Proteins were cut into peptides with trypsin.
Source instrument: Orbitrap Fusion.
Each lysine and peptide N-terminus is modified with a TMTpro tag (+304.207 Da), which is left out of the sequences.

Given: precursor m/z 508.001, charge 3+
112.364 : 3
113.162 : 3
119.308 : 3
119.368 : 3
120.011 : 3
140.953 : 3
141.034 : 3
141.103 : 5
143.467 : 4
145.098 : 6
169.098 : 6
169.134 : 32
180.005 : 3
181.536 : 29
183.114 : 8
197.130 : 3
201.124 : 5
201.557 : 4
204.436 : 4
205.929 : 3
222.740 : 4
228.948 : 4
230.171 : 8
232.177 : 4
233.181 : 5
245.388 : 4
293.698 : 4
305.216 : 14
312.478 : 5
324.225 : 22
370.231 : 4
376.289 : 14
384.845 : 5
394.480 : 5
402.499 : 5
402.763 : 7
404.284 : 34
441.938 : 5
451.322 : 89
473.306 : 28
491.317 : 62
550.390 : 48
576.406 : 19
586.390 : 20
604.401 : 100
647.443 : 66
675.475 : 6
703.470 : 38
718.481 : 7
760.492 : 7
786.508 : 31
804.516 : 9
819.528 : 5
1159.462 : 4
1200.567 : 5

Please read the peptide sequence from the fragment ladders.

The precursor, m/z 508.001 with charge state 3+, has neutral mass 1520.981 Da.

y series | from C-terminus | start H2O + H+ (19.018):
y1 451.322: +432.304 = K(+304.21)
y2 550.390: +99.068 = V
y3 647.443: +97.053 = P
y4 718.481: +71.038 = A
y5 819.528: +101.047 = T
Last y -> MH+ (whole peptide): 702.46 = residues not identified by this step

We read the b series from the N-terminus, starting from a proton (1.007):
b1 404.284: +403.277 = V with the terminal +304.21
b2 491.317: +87.033 = S
b3 604.401: +113.084 = L/I
b4 703.470: +99.069 = V
b5 804.516: +101.046 = T

Peptide match VSLVTAPVK; calc. mass 1520.979 Da. Telling L from I takes more than these masses.

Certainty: 99%
Peak annotations: 451.32 (y1), 550.39 (y2), 647.44 (y3), 324.23 (y3 2+), 718.48 (y4), 819.53 (y5), 404.28 (b1), 491.32 (b2), 604.40 (b3), 703.47 (b4), 804.52 (b5), 473.31 (b2-H2O), 586.39 (b3-H2O), 786.51 (b5-H2O), 376.29 (a1), 576.41 (a3), 675.48 (a4), 141.10 (int(AP-CO)), 169.10 (int(AP)), 169.13 (int(PV-CO)), 183.11 (int(SL-H2O)), 197.13 (int(PV)), 201.12 (int(SL)), 305.22 (cleaved tag)